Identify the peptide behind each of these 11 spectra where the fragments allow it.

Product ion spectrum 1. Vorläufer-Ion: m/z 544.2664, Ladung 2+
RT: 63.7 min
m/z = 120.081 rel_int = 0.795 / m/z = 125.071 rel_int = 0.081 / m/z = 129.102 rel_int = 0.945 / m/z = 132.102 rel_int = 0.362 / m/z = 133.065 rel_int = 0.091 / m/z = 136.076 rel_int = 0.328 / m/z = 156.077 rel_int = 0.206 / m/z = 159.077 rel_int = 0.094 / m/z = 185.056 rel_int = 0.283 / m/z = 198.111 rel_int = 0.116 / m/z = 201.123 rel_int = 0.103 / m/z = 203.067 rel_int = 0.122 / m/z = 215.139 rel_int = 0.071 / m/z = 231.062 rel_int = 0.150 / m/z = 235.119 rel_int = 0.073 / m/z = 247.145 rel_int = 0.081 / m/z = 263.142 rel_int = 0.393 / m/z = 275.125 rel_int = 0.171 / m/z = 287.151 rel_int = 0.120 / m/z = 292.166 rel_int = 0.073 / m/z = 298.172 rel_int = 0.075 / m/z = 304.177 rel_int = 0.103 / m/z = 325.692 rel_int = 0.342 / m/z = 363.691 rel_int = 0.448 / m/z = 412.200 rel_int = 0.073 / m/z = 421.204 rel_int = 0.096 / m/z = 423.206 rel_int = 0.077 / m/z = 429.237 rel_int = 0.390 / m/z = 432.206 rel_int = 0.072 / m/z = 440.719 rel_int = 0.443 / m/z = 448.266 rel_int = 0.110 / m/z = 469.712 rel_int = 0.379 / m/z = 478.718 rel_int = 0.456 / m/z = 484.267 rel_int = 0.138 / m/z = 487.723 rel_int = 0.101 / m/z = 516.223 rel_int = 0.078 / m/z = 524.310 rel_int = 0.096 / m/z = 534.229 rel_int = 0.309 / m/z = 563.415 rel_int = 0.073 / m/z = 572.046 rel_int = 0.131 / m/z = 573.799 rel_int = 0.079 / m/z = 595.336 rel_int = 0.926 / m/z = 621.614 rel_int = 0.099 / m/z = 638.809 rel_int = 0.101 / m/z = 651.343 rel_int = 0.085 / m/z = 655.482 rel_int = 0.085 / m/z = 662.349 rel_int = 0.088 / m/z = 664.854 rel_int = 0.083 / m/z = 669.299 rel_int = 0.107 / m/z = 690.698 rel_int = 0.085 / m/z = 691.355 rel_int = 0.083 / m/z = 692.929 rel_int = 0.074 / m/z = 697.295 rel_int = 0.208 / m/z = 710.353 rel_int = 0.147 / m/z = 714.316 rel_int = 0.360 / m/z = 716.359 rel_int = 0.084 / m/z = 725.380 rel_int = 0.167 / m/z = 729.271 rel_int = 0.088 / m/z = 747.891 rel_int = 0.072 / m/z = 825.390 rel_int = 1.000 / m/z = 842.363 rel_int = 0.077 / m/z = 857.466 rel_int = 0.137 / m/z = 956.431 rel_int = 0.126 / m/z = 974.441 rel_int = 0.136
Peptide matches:
1. DDFRYKML	0.85
Mods: none
Molecular formula: C49H74N12O14S
Precursor mass error: +1.3 ppm
Intensity explained: 49%
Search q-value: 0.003
Taxon: Trichoplusia ni
Marked peaks: imm. F = 120.08, y1 = 132.10, imm. Y = 136.08, a2 = 203.07, b2 = 231.06, y2 = 263.14, internal YKM = 423.21, y6²⁺ = 429.24, internal RYK = 448.27, b7-H2O²⁺ = 469.71, b7²⁺ = 478.72, b4-H2O = 516.22, b4 = 534.23, internal FRYK = 595.34, a5 = 669.30, b5 = 697.30, b6 = 825.39, y6 = 857.47, b7 = 956.43

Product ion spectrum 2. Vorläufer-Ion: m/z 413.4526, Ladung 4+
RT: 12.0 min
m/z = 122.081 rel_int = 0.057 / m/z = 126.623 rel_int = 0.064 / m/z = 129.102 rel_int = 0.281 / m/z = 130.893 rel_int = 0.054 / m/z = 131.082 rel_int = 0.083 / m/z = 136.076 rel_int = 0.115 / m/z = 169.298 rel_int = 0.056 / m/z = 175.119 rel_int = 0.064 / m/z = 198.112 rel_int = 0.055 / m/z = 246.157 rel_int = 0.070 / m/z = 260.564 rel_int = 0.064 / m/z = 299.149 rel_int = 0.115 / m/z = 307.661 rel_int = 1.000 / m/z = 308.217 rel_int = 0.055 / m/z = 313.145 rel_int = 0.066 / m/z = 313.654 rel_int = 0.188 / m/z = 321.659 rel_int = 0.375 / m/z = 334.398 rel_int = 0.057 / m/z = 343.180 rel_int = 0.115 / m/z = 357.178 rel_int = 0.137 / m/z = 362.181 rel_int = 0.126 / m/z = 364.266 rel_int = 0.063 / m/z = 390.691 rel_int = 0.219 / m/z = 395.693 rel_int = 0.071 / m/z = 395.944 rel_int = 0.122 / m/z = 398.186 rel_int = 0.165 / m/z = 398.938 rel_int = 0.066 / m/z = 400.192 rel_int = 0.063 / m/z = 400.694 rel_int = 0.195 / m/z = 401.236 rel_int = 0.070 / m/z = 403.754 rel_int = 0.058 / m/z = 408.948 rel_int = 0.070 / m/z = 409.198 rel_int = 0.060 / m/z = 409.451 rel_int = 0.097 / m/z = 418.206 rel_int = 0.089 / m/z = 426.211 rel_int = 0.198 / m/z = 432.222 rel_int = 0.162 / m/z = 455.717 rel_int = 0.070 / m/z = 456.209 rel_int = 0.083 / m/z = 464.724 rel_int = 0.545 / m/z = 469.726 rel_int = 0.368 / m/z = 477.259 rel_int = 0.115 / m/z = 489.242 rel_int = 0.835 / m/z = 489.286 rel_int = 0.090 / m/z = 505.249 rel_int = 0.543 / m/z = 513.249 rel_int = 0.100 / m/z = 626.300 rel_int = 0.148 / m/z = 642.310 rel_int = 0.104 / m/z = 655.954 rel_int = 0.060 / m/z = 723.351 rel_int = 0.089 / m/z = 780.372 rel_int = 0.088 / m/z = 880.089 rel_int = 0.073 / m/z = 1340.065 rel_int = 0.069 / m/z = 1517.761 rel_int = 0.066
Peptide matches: no peptide assigned

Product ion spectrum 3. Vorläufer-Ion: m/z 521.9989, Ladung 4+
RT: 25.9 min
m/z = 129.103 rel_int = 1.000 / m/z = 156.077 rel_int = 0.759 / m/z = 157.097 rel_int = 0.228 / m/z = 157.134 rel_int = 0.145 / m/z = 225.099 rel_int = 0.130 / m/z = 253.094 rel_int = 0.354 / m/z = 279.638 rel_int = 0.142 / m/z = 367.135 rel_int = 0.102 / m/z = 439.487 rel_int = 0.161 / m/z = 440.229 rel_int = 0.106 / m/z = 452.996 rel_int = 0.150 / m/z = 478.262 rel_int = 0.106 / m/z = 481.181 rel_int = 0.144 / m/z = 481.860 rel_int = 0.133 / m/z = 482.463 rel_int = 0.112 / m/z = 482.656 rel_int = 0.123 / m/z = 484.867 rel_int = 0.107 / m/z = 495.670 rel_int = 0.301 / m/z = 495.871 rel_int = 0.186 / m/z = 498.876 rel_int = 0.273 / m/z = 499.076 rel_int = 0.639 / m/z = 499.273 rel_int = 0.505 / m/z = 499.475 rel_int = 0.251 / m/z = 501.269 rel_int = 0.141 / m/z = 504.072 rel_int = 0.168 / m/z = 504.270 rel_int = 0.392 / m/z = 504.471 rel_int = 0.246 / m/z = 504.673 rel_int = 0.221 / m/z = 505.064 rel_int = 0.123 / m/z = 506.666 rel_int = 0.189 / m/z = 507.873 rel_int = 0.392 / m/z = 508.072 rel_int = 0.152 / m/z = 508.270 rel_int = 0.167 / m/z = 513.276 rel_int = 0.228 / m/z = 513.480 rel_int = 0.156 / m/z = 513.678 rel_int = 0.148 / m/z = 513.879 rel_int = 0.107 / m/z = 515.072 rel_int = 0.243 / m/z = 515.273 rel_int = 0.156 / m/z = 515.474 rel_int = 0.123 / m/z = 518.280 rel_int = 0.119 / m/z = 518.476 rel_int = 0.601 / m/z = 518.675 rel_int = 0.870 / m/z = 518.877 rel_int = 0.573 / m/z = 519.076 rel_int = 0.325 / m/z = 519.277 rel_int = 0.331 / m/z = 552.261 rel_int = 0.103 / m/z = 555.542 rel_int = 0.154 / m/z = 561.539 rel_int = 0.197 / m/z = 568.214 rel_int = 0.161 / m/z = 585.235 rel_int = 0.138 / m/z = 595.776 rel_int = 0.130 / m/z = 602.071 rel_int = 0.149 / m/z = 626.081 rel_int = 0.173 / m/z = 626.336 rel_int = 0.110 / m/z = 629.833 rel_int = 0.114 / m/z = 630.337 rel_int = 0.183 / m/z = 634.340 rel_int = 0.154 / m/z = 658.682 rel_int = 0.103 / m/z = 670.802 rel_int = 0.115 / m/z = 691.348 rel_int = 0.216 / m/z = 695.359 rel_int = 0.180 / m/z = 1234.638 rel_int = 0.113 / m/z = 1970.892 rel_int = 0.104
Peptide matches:
1. DHNNSQEAERTVKEYKH	0.90
Mods: none
Molecular formula: C86H133N29O32
Precursor mass error: -0.3 ppm
Intensity explained: 13%
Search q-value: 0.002
Taxon: Trichoplusia ni
Marked peaks: y1 = 156.08, a2 = 225.10, b2 = 253.09, y4-H2O²⁺ = 279.64, b3 = 367.14, b4 = 481.18, b5 = 568.21, y11²⁺ = 695.36

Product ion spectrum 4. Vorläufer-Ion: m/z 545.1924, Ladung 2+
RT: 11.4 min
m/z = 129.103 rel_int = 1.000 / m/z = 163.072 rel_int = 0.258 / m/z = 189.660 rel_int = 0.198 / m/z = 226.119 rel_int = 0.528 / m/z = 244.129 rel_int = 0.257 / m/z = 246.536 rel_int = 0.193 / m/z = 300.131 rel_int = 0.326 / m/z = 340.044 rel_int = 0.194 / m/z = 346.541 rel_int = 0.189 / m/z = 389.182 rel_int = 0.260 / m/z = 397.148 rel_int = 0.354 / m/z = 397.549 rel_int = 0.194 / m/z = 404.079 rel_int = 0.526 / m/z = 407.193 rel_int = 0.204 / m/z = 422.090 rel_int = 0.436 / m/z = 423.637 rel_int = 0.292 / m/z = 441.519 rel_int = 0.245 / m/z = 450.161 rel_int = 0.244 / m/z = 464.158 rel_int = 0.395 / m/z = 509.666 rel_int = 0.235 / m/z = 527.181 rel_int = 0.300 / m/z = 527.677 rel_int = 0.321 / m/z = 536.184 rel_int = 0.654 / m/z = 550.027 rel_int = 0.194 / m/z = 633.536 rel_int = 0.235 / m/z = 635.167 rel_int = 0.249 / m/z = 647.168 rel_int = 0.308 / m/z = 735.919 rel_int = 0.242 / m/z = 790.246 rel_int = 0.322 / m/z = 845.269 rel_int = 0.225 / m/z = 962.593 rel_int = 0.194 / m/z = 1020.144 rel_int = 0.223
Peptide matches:
1. DSSSSDSSSSGS	0.50
Marked peaks: y2 = 163.07, b5 = 464.16, prec-H2O²⁺ = 536.18

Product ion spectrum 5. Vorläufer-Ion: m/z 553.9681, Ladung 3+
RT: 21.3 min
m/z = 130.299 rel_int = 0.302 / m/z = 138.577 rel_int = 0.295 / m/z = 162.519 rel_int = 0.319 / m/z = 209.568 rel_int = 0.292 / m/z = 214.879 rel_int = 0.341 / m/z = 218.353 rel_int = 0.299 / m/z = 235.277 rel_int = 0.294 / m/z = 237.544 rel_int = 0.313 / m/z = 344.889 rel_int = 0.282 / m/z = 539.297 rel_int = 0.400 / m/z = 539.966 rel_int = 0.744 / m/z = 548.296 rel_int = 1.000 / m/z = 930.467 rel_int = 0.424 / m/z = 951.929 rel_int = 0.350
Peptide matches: unassigned

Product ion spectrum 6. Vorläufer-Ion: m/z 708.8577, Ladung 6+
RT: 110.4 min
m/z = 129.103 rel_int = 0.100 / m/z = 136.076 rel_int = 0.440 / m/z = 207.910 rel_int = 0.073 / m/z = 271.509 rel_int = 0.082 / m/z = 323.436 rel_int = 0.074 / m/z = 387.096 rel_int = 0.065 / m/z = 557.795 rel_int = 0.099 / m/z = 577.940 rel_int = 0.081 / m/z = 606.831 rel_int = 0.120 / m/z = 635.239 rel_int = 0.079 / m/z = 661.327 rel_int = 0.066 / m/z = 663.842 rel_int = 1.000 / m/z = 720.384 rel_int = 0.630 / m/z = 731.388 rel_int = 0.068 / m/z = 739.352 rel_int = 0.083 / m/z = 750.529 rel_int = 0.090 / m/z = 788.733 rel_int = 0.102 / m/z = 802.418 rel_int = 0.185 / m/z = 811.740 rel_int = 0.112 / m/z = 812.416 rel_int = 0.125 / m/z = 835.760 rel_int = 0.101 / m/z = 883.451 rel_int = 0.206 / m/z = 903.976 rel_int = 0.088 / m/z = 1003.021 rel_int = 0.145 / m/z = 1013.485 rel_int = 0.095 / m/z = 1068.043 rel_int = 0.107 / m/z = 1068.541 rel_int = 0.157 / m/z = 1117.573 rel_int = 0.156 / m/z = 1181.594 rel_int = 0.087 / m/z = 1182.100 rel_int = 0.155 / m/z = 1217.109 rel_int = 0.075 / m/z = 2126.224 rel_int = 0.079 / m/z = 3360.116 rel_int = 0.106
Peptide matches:
1. DARGLRDLTNVDIYAAAAEVEAELKNKRTARC(+57.02)LQWC(+57.02)A	0.60
Marked peaks: imm. Y = 136.08, b12²⁺ = 663.84, b13²⁺ = 720.38, y20³⁺ = 811.74, y16²⁺ = 1003.02, y19²⁺ = 1181.59, y19²⁺ isotope = 1182.10, y20²⁺ = 1217.11

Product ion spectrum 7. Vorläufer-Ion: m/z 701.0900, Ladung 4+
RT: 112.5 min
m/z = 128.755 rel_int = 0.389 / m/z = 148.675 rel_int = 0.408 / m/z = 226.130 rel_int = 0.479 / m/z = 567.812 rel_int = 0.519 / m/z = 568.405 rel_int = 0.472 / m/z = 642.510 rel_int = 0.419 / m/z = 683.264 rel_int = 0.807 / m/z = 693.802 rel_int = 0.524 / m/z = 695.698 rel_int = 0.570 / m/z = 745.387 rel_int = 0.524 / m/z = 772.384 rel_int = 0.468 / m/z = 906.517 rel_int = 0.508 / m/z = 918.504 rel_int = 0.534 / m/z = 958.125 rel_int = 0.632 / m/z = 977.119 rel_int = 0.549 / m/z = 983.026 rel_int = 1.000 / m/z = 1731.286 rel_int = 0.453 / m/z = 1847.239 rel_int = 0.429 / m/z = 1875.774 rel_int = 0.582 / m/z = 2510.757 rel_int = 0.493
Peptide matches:
1. DSHPSSPEELPAYLRVHNPWYHGL	0.60
Marked peaks: y6 = 772.38, y15²⁺ = 918.50, y16²⁺ = 983.03

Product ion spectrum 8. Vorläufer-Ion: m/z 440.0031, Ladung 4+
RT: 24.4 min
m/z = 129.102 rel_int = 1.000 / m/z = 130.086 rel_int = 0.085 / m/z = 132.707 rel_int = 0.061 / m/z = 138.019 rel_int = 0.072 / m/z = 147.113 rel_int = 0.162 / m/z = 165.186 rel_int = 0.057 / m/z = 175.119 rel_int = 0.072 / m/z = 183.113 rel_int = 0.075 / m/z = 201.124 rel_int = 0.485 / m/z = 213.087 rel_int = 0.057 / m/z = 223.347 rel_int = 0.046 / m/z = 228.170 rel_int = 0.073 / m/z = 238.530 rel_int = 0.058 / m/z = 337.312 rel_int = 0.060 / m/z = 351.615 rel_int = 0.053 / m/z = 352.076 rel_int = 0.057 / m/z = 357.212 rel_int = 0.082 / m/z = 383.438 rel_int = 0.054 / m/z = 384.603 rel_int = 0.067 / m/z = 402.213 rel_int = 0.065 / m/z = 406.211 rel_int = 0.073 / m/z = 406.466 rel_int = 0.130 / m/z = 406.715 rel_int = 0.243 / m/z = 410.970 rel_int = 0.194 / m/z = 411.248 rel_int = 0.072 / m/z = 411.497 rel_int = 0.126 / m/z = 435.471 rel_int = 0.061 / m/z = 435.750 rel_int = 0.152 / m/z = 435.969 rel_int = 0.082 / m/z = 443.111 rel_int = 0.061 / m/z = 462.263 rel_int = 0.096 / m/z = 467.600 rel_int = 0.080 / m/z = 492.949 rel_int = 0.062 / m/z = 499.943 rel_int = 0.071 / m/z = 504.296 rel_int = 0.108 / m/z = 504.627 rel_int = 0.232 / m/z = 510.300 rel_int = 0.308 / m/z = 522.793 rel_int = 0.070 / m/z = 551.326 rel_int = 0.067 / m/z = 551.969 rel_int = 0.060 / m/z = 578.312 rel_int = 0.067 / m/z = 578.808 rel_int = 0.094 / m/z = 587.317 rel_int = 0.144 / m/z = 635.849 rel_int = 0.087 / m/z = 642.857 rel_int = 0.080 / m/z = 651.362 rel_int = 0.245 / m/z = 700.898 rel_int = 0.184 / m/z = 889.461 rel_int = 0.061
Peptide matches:
1. DLKVKENEERQKIK	0.98
Mods: none
Molecular formula: C75H133N23O25
Precursor mass error: -0.6 ppm
Intensity explained: 58%
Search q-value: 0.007
Taxon: Trichoplusia ni
Marked peaks: y1-H2O = 129.10, y1-NH3 = 130.09, y1 = 147.11, a2 = 201.12, b3 = 357.21, y13⁴⁺ = 411.25, y13⁴⁺ isotope = 411.50, prec-NH3⁴⁺ = 435.75, y11³⁺ = 467.60, b12³⁺ = 499.94, y12³⁺ = 510.30, y8²⁺ = 522.79, y9-H2O²⁺ = 578.31, y9-NH3²⁺ = 578.81, y9²⁺ = 587.32, y10-NH3²⁺ = 642.86, y10²⁺ = 651.36, y11²⁺ = 700.90

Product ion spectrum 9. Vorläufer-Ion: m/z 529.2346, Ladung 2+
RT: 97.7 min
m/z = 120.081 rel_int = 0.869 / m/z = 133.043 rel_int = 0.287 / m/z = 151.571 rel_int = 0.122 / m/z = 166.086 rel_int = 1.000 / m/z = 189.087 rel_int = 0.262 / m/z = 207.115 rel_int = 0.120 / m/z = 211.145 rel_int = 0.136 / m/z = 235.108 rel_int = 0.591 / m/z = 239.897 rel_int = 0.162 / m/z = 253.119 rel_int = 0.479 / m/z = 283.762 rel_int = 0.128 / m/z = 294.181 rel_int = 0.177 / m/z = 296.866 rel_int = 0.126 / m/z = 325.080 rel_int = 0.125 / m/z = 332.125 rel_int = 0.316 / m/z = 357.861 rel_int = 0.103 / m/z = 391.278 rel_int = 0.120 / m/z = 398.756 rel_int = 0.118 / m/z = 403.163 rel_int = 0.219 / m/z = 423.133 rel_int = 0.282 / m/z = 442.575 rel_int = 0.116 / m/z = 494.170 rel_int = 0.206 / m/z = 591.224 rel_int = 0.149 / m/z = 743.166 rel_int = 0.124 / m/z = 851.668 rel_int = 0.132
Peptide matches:
1. DFC(+57.02)APLTSF	0.95
Mods: carbamidomethylation on C3
Molecular formula: C48H68N10O15S
Precursor mass error: -3.8 ppm
Intensity explained: 66%
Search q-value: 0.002
Taxon: Trichoplusia ni
Marked peaks: imm. F = 120.08, imm. C(cam) = 133.04, y1 = 166.09, internal TS = 189.09, internal PL = 211.15, a2 = 235.11, y2 = 253.12, b3 = 423.13, b4 = 494.17, b5 = 591.22

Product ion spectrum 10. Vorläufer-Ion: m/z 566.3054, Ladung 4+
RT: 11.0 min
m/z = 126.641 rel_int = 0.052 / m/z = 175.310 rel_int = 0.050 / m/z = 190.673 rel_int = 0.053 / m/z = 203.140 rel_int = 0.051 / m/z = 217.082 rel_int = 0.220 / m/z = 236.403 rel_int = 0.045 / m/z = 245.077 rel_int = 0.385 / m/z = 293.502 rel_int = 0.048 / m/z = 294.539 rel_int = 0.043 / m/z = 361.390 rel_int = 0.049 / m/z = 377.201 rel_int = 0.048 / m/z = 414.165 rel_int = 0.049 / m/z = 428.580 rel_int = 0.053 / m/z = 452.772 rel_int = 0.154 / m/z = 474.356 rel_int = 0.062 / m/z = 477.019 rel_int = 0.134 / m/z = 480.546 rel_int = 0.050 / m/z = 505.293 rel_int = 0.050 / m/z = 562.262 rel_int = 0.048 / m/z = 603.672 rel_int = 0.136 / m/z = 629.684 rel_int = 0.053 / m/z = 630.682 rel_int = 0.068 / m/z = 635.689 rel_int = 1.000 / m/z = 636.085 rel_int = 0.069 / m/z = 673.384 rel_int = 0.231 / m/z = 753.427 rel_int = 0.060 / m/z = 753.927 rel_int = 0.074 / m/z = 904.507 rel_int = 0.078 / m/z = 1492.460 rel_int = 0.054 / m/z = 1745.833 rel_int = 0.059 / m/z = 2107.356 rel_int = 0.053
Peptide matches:
1. DELPSSKKESKESRKRKTE	0.90
Mods: none
Molecular formula: C93H164N30O35
Precursor mass error: -2.2 ppm
Intensity explained: 68%
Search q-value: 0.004
Taxon: Trichoplusia ni
Marked peaks: a2 = 217.08, b2 = 245.08, y3 = 377.20, y7²⁺ = 452.77, y16⁴⁺ = 477.02, y17⁴⁺ = 505.29, y16³⁺ = 635.69, y17³⁺ = 673.38, y12²⁺ = 753.43, y12²⁺ isotope = 753.93, y15²⁺ = 904.51

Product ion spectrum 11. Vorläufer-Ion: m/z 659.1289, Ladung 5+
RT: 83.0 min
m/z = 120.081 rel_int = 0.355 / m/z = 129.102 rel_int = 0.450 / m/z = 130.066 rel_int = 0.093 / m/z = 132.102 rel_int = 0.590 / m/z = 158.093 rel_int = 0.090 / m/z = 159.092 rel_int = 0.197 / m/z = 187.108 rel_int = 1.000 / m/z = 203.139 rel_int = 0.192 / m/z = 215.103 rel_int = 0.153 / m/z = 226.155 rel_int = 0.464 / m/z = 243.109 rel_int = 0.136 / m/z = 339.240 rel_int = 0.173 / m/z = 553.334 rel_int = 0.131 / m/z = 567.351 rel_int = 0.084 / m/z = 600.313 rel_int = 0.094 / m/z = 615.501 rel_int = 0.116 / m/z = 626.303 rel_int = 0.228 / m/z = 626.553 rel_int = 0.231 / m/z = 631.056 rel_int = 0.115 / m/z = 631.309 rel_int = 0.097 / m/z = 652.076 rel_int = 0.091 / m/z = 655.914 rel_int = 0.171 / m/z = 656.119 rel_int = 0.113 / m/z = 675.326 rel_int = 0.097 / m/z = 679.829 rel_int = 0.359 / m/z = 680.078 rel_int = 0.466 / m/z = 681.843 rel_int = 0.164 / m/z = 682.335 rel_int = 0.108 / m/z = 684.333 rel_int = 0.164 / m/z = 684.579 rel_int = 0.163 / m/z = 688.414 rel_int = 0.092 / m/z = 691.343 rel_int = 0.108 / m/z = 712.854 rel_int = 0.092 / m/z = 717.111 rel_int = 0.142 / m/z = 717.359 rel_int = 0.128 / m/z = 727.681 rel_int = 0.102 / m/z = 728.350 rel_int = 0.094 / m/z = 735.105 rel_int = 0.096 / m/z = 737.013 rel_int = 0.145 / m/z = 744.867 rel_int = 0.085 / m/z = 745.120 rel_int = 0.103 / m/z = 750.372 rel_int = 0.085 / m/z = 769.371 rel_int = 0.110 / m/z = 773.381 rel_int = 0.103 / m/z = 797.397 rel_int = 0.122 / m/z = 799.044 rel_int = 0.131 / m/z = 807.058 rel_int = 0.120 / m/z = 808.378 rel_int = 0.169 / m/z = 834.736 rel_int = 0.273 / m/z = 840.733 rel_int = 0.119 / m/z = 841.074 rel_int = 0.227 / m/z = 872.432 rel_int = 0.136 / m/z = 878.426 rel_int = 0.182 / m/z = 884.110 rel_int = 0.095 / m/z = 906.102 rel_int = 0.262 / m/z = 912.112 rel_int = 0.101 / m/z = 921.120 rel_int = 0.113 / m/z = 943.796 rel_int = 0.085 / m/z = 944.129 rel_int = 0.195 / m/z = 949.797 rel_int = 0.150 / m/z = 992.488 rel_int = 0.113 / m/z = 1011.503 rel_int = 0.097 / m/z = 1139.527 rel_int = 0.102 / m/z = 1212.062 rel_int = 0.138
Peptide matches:
1. DVPKILDDDFTTHNGHGATHNHPLTLQNAI	0.90
Mods: none
Molecular formula: C143H219N43O47
Precursor mass error: +0.4 ppm
Intensity explained: 35%
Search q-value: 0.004
Taxon: Trichoplusia ni
Marked peaks: imm. F = 120.08, y1 = 132.10, a2 = 187.11, y2 = 203.14, b2 = 215.10, internal PKI = 339.24, b5 = 553.33, internal PKILD = 567.35, b22³⁺ = 808.38, b23³⁺ = 840.73, b23³⁺ isotope = 841.07, b24³⁺ = 878.43, b25³⁺ = 912.11, b26³⁺ = 949.80, b27³⁺ = 992.49, b9 = 1011.50, b22²⁺ = 1212.06

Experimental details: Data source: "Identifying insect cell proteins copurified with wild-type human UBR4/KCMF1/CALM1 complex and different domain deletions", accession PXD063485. The sample is from Trichoplusia ni. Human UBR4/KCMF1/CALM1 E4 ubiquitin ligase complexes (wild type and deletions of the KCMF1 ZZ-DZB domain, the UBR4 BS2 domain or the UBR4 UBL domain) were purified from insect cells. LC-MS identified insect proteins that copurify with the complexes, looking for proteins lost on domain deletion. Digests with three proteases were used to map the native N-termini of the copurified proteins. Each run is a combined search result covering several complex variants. For digestion, Asp-N was used. Measured on Orbitrap Exploris 480 (HCD).